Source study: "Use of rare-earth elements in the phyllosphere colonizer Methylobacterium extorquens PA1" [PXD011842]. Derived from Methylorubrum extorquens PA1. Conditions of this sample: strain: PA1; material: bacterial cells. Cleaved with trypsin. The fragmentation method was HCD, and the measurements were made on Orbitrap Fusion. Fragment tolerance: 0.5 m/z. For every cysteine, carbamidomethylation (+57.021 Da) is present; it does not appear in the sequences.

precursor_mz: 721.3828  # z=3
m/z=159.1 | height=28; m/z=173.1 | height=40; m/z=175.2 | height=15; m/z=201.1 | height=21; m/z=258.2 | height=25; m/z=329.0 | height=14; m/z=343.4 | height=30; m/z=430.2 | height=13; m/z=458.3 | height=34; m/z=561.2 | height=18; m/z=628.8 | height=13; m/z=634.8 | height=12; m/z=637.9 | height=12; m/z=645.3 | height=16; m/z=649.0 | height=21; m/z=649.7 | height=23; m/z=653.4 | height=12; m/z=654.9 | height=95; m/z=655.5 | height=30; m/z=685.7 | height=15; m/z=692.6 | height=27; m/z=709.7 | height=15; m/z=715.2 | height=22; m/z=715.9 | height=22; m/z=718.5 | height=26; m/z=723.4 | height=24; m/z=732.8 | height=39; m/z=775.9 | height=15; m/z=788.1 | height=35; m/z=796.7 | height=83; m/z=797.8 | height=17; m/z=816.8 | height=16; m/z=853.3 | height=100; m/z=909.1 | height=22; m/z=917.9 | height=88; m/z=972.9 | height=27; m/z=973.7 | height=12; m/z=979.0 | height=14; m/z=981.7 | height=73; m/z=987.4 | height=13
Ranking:
1. SLQEIQSAYGREDVAALRR: 99%
Modifications: none
Chemical formula: C91H152N30O31
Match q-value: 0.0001
From protein: TIM44-like domain-containing protein (KEC54_12730, A0AAX3WLQ0)
Measured neutral mass: 2161.127 Da
Ion assignments: 175.2 is y(1), 258.2 is y(4)++, 343.4 is y(6)++, 653.4 is y(11)++, 732.8 is y(13)++, 796.7 is y(14)++, 853.3 is y(15)++, 917.9 is y(16)++, 981.7 is y(17)++, 654.9 is y(17)+++, 692.6 is y(18)+++, 201.1 is b(2), 329.0 is b(3), 458.3 is b(4), 723.4 is y(13)-H2O++, 173.1 is a(2), 430.2 is a(4) or y(11)-H2O+++